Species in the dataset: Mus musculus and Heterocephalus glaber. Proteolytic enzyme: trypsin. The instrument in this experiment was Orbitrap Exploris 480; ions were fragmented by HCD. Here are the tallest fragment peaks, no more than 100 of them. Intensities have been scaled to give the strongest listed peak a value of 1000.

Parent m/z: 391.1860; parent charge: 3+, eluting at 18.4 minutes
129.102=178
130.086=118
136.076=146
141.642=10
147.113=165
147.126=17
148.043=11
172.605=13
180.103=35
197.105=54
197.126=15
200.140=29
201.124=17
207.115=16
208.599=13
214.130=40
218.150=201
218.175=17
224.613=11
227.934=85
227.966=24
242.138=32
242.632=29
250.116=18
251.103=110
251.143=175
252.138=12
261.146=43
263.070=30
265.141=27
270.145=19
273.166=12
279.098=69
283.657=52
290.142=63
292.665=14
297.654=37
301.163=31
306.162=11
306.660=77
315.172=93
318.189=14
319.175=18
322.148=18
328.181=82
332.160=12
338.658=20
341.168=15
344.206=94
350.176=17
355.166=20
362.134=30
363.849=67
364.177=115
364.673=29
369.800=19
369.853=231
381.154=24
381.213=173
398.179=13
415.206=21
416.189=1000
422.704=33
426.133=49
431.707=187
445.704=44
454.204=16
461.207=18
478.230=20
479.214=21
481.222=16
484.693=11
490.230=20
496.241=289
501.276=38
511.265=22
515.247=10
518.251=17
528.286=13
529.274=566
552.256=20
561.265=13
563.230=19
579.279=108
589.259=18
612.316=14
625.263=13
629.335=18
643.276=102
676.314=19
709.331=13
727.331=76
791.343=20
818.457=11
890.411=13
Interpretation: GRSDLM[Oxidation]DYAK (confidence 0.99)
PTMs: oxidation on M6 | Chemical formula: C48H78N14O18S | Mass error: +1.9 ppm | Share of listed intensity explained: 65% | Bonds covered: 8 of 9 | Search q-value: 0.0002 | Observed mass: 1170.536 Da | Residues the ladder does not order: G1-R2
Matched peaks:
147.113 → y1+
218.150 → y2+
381.213 → y3+
496.241 → y4+
643.276 → y5+
214.130 → b2+
301.163 → b3+
416.189 → b4+
208.599 → b4++
529.274 → b5+
265.141 → b5++
676.314 → b6+
338.658 → b6++
791.343 → b7+
129.102 → y1-H2O+
130.086 → y1-NH3+
200.140 → y2-H2O+
201.124 → y2-NH3+
478.230 → y4-H2O+
479.214 → y4-NH3+
579.279 → y5-CH4SO+
625.263 → y5-H2O+
197.105 → b2-NH3+
398.179 → b4-H2O+
511.265 → b5-H2O+
273.166 → a3+
501.276 → a5+
369.853 → precursor-CH4SO+++
251.103 → int DY-CO
263.070 → int M[Oxidation]D
279.098 → int DY
426.133 → int M[Oxidation]DY
136.076 → Imm-Y